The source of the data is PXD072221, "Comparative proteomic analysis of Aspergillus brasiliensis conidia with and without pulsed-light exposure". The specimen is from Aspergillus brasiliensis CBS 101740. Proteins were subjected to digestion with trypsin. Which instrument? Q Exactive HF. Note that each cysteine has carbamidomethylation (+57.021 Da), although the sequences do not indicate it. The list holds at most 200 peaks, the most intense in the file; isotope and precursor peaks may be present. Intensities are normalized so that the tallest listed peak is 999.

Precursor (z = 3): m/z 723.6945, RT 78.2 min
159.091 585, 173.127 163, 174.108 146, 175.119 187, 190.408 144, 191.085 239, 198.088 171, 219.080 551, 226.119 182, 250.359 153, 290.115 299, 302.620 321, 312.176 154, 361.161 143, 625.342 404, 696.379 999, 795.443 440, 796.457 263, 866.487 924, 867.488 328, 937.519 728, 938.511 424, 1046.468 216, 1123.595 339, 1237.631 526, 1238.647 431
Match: M[+15.9949]AAAGCQLLNWAAVAAEIHR
Confidence in the match: almost certain, 99%
Modified residues: oxidation on M1 | Calculated monoisotopic mass: 2168.0619 Da | Mass error: -0.1 ppm | Matched intensity: 77% | Bonds covered: 12 of 19 | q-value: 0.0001 | Protein match: Isochorismatase-like domain-containing protein (ASPBRDRAFT_66469, A0A1L9UFA3) | Residues: 155-174
Peak assignments: 159.091 immonium W, 175.119 y1, 191.085 a2, 219.080 b2, 226.119 b3-CH4SO, 290.115 b3, 312.176 y2, 361.161 b4, 625.342 y5, 696.379 y6, 795.443 y7, 866.487 y8, 867.488 y8 isotope, 937.519 y9, 1046.468 b10, 1123.595 y10, 1237.631 y11